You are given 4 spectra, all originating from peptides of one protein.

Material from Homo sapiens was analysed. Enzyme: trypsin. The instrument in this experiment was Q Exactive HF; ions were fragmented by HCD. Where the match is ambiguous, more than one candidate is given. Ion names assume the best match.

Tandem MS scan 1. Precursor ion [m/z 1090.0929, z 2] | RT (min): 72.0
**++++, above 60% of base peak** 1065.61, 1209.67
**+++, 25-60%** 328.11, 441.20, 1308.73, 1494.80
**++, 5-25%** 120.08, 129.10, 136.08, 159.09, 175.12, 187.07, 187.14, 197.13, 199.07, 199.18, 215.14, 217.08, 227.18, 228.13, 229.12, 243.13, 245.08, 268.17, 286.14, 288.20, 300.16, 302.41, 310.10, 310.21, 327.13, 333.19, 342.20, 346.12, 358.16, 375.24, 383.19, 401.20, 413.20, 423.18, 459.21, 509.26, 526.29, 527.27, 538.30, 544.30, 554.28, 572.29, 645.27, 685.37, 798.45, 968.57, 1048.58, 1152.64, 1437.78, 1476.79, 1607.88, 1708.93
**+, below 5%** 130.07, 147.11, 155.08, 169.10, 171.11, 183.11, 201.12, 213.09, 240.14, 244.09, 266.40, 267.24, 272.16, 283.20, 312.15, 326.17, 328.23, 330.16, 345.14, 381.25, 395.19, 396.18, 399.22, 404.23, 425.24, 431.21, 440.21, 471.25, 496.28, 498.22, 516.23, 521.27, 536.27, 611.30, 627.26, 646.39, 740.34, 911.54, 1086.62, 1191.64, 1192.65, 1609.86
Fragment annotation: y1 at 175.12 | y2 at 288.20 | y3 at 375.24 | y4 at 538.30 | y6 at 798.45 | y7 at 911.54 | y8 at 968.57 | y9 at 1065.61 | y10 at 1152.64 | y11 at 1209.67 | y12 at 1308.73 | y13 at 1437.78 | y15 at 1607.88 | y16 at 1708.93 | b2 at 227.18 | b3 at 342.20 | b4 at 471.25 | b5 at 572.29 | b15 at 1494.80 | y4-17 at 521.27 | y9-17 at 1048.58 | y11-18 at 1191.64 | b5-18 at 554.28 | b15-18 at 1476.79 | a2 at 199.18 | a5 at 544.30 | internal PG at 155.08 | internal LG at 171.11 | internal SL-18 at 183.11 | internal GE at 187.07 | internal TL-28 at 187.14 | internal TL-18 at 197.13 | internal SL at 201.12 | internal TL at 215.14 | internal N(+0.98)E-28 at 217.08 | internal LN(+0.98) at 229.12 | internal N(+0.98)E at 245.08 | internal PGL at 268.17 | internal GEV at 286.14 | internal LGE at 300.16 | internal N(+0.98)ET-18 at 328.11 | internal N(+0.98)ET at 346.12 | internal LN(+0.98)E at 358.16 | internal PGLL at 381.25 | internal LGEV at 399.22 | internal ETLG at 401.20 | internal LN(+0.98)ET at 459.21 | immonium F at 120.08 | immonium Y at 136.08 | y11-18 13C at 1192.65
Best candidate: LLN(+0.98)ETLGEVGSPGLLFYSLR
Probability correct: 99%

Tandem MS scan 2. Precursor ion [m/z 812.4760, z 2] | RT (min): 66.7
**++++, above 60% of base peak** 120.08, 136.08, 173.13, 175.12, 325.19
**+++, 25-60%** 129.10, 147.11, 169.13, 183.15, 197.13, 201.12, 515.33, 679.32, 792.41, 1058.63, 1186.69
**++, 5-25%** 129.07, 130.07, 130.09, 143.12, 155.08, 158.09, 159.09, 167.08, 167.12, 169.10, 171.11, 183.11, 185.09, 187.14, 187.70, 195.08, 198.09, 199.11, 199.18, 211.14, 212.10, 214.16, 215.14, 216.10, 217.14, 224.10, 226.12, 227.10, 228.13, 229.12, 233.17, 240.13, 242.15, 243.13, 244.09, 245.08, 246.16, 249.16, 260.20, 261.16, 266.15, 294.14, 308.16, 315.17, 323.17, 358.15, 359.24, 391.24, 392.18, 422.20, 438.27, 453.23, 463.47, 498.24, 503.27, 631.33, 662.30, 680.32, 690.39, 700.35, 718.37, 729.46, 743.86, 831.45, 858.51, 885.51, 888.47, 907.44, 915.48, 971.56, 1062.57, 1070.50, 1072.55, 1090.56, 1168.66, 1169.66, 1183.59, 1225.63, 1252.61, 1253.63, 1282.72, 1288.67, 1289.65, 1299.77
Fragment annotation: y1 at 175.12 | y2 at 246.16 | y3 at 359.24 | y5 at 515.33 | y7 at 729.46 | y8 at 858.51 | y10 at 1058.63 | y11 at 1186.69 | y12 at 1299.77 | b2 at 197.13 | b3 at 325.19 | b4 at 438.27 | y1-17 at 158.09 | y11-17 at 1169.66 | b3-17 at 308.16 | a2 at 169.13
Best candidate: PVQIQSLETLGVLAR
Probability correct: 99%

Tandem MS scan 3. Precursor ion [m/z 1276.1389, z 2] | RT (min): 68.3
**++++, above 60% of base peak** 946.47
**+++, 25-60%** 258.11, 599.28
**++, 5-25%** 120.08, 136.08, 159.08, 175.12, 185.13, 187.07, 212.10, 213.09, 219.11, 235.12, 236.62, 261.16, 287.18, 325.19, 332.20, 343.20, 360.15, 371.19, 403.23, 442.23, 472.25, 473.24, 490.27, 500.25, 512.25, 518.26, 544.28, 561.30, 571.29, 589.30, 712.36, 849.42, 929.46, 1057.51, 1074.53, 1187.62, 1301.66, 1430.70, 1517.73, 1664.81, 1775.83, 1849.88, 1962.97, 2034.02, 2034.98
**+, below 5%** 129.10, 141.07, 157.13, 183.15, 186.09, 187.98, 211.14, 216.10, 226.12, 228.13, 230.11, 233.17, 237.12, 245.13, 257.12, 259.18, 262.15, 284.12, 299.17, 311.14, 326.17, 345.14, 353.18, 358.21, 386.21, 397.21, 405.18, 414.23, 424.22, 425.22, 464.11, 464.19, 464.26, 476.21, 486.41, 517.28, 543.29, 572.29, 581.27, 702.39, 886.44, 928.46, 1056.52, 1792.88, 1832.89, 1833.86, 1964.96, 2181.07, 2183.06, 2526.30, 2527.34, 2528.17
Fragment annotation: y1 at 175.12 | y2 at 262.15 | y3 at 425.22 | y4 at 512.25 | y5 at 599.28 | y6 at 712.36 | y7 at 849.42 | y8 at 946.47 | y9 at 1074.53 | y10 at 1187.62 | y11 at 1301.66 | y12 at 1430.70 | y13 at 1517.73 | y14 at 1664.81 | y15 at 1792.88 | y16 at 1849.88 | y17 at 1962.97 | y18 at 2034.02 | y19 at 2181.07 | b2 at 187.07 | b3 at 258.11 | b4 at 371.19 | b5 at 518.26 | b6 at 589.30 | b7 at 702.39 | y2-17 at 245.13 | y5-18 at 581.27 | y8-18 at 928.46 | y8-17 at 929.46 | y9-18 at 1056.52 | y9-17 at 1057.51 | y15-17 at 1775.83 | b4-18 at 353.18 | b5-18 at 500.25 | b6-18 at 571.29 | a2 at 159.08 | a3 at 230.11 | a4 at 343.20 | a5 at 490.27 | a6 at 561.30 | internal AL-28 at 157.13 | internal AL at 185.13 | internal GQ at 186.09 | internal FA at 219.11 | internal QP at 226.12 | internal NL at 228.13 | internal LF-28 at 233.17 | internal PH at 235.12 | internal LF at 261.16 | internal LGQ at 299.17 | internal ALF at 332.20 | internal AALF at 403.23 | immonium F at 120.08 | immonium Y at 136.08
Best candidate: N(+0.98)AALFALGQFSENLQPHISSYSR
Probability correct: 98%

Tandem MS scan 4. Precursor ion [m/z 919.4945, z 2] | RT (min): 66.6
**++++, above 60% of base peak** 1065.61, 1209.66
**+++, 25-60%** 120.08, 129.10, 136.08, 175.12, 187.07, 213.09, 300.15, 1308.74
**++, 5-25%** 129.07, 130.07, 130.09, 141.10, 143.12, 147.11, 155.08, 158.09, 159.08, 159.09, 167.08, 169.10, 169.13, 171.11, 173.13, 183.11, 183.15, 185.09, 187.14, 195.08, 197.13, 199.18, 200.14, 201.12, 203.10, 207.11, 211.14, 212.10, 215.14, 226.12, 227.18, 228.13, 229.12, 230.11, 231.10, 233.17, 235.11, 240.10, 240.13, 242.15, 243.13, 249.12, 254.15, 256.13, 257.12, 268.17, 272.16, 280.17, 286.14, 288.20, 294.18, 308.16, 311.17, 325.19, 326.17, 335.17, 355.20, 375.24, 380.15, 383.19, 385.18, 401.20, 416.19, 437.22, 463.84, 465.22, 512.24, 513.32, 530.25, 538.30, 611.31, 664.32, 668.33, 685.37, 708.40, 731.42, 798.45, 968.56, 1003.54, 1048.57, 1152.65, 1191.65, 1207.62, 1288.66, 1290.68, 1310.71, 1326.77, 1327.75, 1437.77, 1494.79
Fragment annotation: y1 at 175.12 | y2 at 288.20 | y3 at 375.24 | y4 at 538.30 | y5 at 685.37 | y6 at 798.45 | y8 at 968.56 | y9 at 1065.61 | y10 at 1152.65 | y11 at 1209.66 | y12 at 1308.74 | y13 at 1437.77 | y14 at 1494.79 | b2 at 231.10 | b4 at 401.20 | b5 at 530.25 | y1-17 at 158.09 | y9-17 at 1048.57 | y11-18 at 1191.65 | b2-18 at 213.09 | b3-18 at 326.17 | b4-18 at 383.19 | b5-18 at 512.24 | b6-18 at 611.31 | b7-18 at 668.33 | a2 at 203.10 | internal LG-28 at 143.12 | internal PG at 155.08 | internal GE-28 at 159.08 | internal SP-18 at 167.08 | internal LG at 171.11 | internal SL-28 at 173.13 | internal SL-18 at 183.11 | internal SP at 185.09 | internal GE at 187.07 | internal TL-28 at 187.14 | internal TL-18 at 197.13 | internal LL-28 at 199.18 | internal SL at 201.12 | internal TL at 215.14 | internal LL at 227.18 | internal EV at 229.12 | internal TLG-18 at 254.15 | internal PGL at 268.17 | internal TLG at 272.16 | internal GEV at 286.14 | internal LGE at 300.15 | internal SPGL at 355.20 | immonium F at 120.08 | immonium Y at 136.08
Best candidate: ETLGEVGSPGLLFYSLR
Probability correct: 99%

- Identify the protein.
  Importin-4 (IPO4, Q8TEX9).

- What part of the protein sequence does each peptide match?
  LLNETLGEVGSPGLLFYSLR (163-182), ETLGEVGSPGLLFYSLR (166-182), NAALFALGQFSENLQPHISSYSR (412-434), PVQIQSLETLGVLAR (539-553).

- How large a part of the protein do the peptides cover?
  Residues covered: 58; residues in the protein: 1081; coverage: 5%.